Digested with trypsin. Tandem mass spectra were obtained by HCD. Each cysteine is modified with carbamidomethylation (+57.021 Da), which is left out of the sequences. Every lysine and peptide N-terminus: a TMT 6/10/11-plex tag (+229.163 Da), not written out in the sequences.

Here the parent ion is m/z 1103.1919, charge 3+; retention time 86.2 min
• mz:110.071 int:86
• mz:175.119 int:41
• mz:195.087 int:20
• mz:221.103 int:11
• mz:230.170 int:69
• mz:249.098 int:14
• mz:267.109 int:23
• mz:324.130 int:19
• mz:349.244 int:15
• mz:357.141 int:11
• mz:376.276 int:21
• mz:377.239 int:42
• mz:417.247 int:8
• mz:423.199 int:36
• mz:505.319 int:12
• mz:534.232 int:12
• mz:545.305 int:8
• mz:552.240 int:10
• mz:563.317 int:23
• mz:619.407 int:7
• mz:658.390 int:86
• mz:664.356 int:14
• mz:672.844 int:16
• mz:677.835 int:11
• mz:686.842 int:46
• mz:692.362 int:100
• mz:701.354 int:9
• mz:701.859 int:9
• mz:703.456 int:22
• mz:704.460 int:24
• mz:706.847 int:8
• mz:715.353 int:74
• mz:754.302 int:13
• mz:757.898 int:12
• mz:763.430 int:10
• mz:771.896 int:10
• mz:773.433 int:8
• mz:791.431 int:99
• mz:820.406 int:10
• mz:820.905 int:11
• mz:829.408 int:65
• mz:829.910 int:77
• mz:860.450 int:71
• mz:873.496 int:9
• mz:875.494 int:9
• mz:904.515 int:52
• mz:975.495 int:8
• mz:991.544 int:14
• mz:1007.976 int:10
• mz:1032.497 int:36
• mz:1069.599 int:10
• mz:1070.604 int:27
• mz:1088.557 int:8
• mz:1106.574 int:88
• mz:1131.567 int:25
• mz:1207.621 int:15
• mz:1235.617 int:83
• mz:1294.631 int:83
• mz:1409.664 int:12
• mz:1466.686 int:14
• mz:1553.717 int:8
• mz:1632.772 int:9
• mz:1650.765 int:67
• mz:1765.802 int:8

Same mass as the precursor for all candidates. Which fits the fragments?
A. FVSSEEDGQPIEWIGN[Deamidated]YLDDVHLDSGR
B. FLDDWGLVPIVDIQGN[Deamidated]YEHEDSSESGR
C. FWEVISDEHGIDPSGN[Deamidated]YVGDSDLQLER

Answer: C
Totals of matched b and y ions: 2 for A, 2 for B and 25 for C.

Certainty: near certain, 99%
Explained peaks: y(1) = 175.119, y(3) = 417.247, y(4) = 545.305, y(5) = 658.390, y(7) = 860.450, y(9) = 1032.497, y(10) = 1131.567, y(11) = 1294.631, y(12) = 1409.664, y(13) = 1466.686, y(14) = 1553.717, y(15) = 1650.765, y(16) = 1765.802, b(1) = 377.239, b(2) = 563.317, b(3) = 692.362, b(4) = 791.431, b(5) = 904.515, b(6) = 991.544, b(7) = 1106.574, b(8) = 1235.617, b(9)(2+) = 686.842, b(10)(2+) = 715.353, b(11)(2+) = 771.896, b(12)(2+) = 829.408, b(7)-H2O = 1088.557, b(9)-H2O(2+) = 677.835, b(12)-H2O(2+) = 820.406, a(1) = 349.244, a(8) = 1207.621, internal HG = 195.087, internal EH-H2O = 249.098, internal EH = 267.109, internal EHG = 324.130, internal DPSG = 357.141, internal HGID = 423.199, imm H = 110.071, intact tag = 230.170, b(12)-H2O(2+) M+1 = 820.905, b(12)(2+) M+1 = 829.910